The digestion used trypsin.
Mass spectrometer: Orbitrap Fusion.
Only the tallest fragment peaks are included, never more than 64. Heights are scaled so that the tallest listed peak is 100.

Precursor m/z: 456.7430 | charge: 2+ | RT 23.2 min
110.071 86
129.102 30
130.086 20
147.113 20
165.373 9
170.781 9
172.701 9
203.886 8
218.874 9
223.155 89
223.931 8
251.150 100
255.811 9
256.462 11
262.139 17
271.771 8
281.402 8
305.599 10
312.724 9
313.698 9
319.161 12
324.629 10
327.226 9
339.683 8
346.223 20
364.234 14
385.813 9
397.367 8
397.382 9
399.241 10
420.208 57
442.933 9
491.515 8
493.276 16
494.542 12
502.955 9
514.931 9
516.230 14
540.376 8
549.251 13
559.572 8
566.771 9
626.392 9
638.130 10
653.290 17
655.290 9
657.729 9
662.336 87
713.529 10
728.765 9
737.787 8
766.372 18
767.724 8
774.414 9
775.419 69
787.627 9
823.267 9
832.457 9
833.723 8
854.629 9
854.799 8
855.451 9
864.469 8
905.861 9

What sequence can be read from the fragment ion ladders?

The precursor sits at m/z 456.7430 with charge 2+, so the neutral mass is 911.471 Da.

With water plus a proton (19.018) as the starting point, the y ladder from the C-terminus reads:
y1 147.113: +128.095 = K
y2 262.139: +115.026 = D
y3 319.161: +57.022 = G
y4 420.208: +101.047 = T
y5 549.251: +129.043 = E
y6 662.336: +113.085 = L/I
y7 775.419: +113.083 = L/I
Delta mass, final y ion to intact peptide (MH+): 137.06 = H

b ladder from the N-terminus, baseline proton = 1.007:
b2 251.150: +250.143 = a gap consistent with H + L/I
b3 364.234: +113.084 = L/I
b4 493.276: +129.042 = E
b ion 766.372: +273.096 = a gap consistent with S + W
Mass difference, last b ion to MH+ minus H2O: 128.10 = K

The peptide in the match is HLLETGDK, at 911.471 Da by calculation. The mass differences alone cannot distinguish L from I.

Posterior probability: 99%
Assigned peaks: {"110.07": "immonium H", "129.10": "y1-H2O+", "130.09": "y1-NH3+", "147.11": "y1+", "223.16": "a2+", "251.15": "b2+", "262.14": "y2+", "319.16": "y3+", "346.22": "b3-H2O+", "364.23": "b3+", "420.21": "y4+", "493.28": "b4+", "549.25": "y5+", "662.34": "y6+", "766.37": "b7+", "775.42": "y7+"}